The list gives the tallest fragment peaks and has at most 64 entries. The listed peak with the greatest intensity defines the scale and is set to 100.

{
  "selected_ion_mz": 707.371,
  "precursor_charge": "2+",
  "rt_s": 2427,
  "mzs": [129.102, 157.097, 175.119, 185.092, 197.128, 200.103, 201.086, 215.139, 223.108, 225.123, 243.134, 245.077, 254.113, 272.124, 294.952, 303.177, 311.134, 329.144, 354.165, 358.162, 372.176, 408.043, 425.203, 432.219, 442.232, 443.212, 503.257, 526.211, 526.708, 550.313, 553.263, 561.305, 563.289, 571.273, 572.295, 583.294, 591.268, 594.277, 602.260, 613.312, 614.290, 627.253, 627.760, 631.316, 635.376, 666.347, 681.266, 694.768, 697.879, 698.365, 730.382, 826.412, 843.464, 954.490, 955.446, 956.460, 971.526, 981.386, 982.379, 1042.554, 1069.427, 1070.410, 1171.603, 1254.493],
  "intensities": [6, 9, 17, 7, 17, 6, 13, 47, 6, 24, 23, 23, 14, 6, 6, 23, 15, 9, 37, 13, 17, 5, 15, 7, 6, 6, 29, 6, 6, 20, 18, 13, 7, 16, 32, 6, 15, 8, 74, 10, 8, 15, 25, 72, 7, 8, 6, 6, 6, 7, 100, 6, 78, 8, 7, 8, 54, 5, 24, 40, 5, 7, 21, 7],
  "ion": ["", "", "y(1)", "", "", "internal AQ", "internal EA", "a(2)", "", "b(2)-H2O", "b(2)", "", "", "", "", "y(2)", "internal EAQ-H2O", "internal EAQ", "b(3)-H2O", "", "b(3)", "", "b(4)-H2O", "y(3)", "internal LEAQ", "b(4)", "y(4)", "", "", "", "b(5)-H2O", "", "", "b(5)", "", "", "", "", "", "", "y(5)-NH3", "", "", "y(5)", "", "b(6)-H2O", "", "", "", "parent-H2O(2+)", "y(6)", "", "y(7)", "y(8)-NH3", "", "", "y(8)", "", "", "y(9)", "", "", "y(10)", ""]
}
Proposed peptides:
1. ELEAQLVQAEQR, 99%
PTMs: none
Molecular formula: C59H100N18O22
Source protein: Nuclear distribution protein nudE-like 1 (NDEL1, Q9GZM8)
Protein positions: 50-61
Neutral mass: 1412.727 Da

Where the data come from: The analysed material came from Homo sapiens. The peptide ions were fragmented by HCD.